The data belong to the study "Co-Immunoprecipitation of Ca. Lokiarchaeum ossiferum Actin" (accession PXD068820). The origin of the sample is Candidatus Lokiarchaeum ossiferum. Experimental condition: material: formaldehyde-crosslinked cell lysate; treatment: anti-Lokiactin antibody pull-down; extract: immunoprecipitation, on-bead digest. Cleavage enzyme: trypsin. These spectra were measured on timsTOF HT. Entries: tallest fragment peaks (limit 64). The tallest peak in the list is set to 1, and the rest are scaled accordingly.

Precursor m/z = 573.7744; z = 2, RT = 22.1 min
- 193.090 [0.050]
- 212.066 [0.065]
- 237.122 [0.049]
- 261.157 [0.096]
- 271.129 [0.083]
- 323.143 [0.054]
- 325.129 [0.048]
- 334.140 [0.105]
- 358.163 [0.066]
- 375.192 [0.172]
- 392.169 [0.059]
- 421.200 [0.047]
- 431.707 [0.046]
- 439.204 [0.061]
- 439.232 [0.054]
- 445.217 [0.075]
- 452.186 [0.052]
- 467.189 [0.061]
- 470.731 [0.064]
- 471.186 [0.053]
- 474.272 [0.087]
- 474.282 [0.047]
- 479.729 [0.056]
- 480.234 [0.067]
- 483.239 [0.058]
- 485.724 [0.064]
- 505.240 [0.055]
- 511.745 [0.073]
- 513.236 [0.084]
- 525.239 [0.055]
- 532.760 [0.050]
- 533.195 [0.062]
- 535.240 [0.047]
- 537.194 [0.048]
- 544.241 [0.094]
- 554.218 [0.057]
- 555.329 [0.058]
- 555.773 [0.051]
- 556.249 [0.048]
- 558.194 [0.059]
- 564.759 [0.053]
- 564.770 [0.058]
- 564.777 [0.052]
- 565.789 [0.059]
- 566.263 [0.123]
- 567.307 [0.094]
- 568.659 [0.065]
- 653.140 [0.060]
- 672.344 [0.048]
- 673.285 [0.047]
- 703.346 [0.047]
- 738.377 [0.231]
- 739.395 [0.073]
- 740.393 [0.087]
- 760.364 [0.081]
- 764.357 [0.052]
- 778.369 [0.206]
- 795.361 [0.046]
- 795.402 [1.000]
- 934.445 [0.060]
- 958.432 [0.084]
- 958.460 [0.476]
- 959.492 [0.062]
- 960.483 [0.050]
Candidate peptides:
1) STYGYTVNNK (0.99)
PTMs: none; Chemical formula: C50H75N13O18; Theoretical neutral mass: 1145.5353 Da; Mass error: -0.9 ppm; Explained intensity: 47%; Bond coverage: 6 of 9; Protein match: proteasome endopeptidase complex (NEF87_002449, A0ABY6HRM8); Organism: Candidatus Lokiarchaeum
Assigned peaks:
261.157 y2
334.140 b3-H2O
375.192 y3
470.731 y8-H2O(2+)
474.272 y4
479.729 y8(2+)
480.234 y8(2+) M+1
554.218 b5-H2O
564.770 parent-H2O(2+)
673.285 b6
738.377 y6
778.369 y7-NH3
795.402 y7
958.460 y8